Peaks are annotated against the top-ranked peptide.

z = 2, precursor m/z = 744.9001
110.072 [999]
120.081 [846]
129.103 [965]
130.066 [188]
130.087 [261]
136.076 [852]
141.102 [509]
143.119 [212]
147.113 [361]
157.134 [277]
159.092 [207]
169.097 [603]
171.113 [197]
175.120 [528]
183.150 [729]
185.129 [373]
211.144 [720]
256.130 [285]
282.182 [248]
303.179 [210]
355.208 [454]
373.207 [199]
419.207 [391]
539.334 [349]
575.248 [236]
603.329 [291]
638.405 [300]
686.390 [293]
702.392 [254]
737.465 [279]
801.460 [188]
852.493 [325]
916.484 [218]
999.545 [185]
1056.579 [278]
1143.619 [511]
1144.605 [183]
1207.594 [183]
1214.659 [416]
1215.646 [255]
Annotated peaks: Imm-F at 120.08 | y1 at 175.12 | a2 at 183.15 | b2 at 211.14 | internal PAS at 256.13 | b3 at 282.18 | y3-CH4SO at 355.21 | y3 at 419.21 | y5-CH4SO at 539.33 | internal PASGFD at 575.25 | y5 at 603.33 | y6 at 702.39 | y7-CH4SO at 737.47 | y7 at 801.46 | y8-CH4SO at 852.49 | y8 at 916.48 | y10-CH4SO at 1056.58 | y11-CH4SO at 1143.62 | y11 at 1207.59 | y12-CH4SO at 1214.66
Top hit: LPASGFDVVALPM[Oxidation]R (0.99)
Modified residues: oxidation on M13 | Mass error: +3.4 ppm | Matched intensity: 50% | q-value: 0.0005 | From protein: Putative cyclase (NITMOv2_2228, A0A0K2GCQ4) | Position in protein: 245-258 | Measured neutral mass: 1487.786 Da | Order not fixed by the main ion series: L1-P2, S4-F6, A10-L11, P12-M13

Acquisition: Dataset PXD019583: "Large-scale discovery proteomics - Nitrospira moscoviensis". Organism of origin: Nitrospira moscoviensis. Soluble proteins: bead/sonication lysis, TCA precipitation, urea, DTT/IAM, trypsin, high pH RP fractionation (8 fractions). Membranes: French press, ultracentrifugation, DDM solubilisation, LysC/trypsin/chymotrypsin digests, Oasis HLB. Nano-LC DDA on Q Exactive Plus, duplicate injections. Experimental condition: strain: M-1; genome: NZ_CP011801.1; material: cells; medium: NOB mineral salts medium with nitrite; setting: membrane bioreactor, steady state; extract: membrane protein fraction (DDM solubilised). The protease used was trypsin.